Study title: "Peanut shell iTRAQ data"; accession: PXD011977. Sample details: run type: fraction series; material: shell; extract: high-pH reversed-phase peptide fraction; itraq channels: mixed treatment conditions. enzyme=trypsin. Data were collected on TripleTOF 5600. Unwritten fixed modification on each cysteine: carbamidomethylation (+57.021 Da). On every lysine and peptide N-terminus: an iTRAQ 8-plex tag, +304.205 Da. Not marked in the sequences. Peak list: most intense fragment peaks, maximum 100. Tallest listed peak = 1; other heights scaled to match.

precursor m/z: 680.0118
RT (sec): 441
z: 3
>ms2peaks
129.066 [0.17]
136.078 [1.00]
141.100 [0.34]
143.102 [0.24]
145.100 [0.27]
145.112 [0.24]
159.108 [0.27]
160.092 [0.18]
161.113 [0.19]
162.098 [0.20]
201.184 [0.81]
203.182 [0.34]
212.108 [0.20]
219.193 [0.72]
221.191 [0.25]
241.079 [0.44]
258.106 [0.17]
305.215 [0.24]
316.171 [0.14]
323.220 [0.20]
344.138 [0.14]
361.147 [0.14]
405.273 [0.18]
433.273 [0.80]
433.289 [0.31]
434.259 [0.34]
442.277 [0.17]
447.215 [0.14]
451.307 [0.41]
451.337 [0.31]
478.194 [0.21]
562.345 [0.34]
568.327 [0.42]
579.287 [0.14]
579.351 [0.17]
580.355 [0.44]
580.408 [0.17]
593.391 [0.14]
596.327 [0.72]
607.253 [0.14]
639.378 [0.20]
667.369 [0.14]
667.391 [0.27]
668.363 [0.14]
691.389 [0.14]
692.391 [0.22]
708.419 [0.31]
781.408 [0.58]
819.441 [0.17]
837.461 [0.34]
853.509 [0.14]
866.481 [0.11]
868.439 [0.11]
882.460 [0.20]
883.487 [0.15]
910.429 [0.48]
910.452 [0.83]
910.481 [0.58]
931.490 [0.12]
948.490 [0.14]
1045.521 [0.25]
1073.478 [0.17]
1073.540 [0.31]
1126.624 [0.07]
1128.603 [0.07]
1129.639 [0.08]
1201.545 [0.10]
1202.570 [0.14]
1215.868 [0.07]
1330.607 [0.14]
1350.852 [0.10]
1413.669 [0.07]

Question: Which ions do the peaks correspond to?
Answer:
| m/z | ion |
|---|---|
| 136.078 | imm Y |
| 405.273 | a1 |
| 433.273 | b1 |
| 478.194 | internal YANE |
| 562.345 | y2-18 |
| 580.355 | y2 |
| 596.327 | b2 |
| 639.378 | a3 |
| 667.369 | b3 |
| 691.389 | y3-17 |
| 708.419 | y3 |
| 781.408 | b4 |
| 819.441 | y4-18 |
| 837.461 | y4 |
| 882.460 | a5 |
| 910.452 | b5 |
| 948.490 | y5-17 |
| 1045.521 | a6 |
| 1073.540 | b6 |
| 1128.603 | y6 |
| 1330.607 | b8 |

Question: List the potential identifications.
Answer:
1) QYANEYQEQEK [99%]

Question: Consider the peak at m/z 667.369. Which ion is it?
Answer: Assignment for m/z 667.369: b3, i.e. the first 3 residues (QYA), charge 1+.

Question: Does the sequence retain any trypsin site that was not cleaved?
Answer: No, none.

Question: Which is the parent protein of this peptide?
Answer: 60S ribosomal protein (Ahy_B05g074249, A0A444YYB3), residues 51 to 61.